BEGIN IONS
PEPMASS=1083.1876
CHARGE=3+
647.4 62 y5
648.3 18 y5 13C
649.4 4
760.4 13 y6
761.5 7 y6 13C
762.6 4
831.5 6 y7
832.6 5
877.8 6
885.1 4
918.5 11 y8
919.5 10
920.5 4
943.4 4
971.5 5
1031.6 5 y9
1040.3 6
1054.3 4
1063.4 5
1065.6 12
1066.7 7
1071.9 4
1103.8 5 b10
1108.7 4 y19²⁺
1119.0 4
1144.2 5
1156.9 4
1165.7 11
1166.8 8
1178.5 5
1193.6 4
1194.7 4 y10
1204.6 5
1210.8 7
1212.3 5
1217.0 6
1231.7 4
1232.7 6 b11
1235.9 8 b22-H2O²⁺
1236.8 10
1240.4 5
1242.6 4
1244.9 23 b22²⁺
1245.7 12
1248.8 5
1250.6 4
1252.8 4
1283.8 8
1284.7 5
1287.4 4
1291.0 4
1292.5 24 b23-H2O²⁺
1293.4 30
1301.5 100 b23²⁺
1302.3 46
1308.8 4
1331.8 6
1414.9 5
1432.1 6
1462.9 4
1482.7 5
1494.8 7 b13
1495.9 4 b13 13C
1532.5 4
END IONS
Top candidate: SINDVFKDIAEYVTESQNYLSALPENC[+57.0215]K (confidence 90%)
Precursor error: +0.6 ppm; Matched intensity: 49%; Backbone bonds with an ion: 10 of 27; Order not fixed by the main ion series: S1-I9, Y12-V13, T14-N18, P24-K28

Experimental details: Sample from Magallana gigas. Sample details: material: gill mitochondria; extract: phosphoprotein-enriched mitochondrial proteins. Proteins were subjected to digestion with trypsin. Low-resolution MS/MS; allow 0.5 m/z on fragment masses.